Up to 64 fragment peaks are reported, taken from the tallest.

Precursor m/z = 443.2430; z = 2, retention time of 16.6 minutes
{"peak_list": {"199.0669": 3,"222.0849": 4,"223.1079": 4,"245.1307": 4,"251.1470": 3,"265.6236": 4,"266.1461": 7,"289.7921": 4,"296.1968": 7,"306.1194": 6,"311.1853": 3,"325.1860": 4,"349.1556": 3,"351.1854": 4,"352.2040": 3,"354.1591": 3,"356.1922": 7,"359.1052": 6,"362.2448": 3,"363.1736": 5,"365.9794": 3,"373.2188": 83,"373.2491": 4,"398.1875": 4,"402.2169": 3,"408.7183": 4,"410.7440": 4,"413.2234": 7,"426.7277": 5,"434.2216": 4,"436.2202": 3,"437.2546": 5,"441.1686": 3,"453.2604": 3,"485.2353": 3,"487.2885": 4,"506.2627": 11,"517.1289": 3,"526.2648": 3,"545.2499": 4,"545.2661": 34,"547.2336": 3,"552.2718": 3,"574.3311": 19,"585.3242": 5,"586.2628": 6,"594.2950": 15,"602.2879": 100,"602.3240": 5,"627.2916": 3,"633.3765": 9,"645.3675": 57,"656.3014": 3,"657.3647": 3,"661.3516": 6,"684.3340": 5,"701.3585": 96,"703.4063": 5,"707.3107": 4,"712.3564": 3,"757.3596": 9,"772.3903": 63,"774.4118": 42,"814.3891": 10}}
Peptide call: LAVGGDPTR - 99%
Theoretical neutral mass: 884.4716 Da
Mass error: -0.2 ppm
Intensity explained: 52%
Taxon: Caulobacter vibrioides
Measured neutral mass: 884.471 Da
Marked peaks:
y3 373.2188
y5 545.2661
y6 602.2879
y7 701.3585
y7 2+ 351.1854
y8 772.3903
y3-NH3 356.1922
y7-NH3 684.3340

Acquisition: The biological source of the sample is Caulobacter vibrioides NA1000. Conditions of this sample: strain: NA1000; medium: PYE. Digestion: trypsin. Acquisition instrument: timsTOF Pro.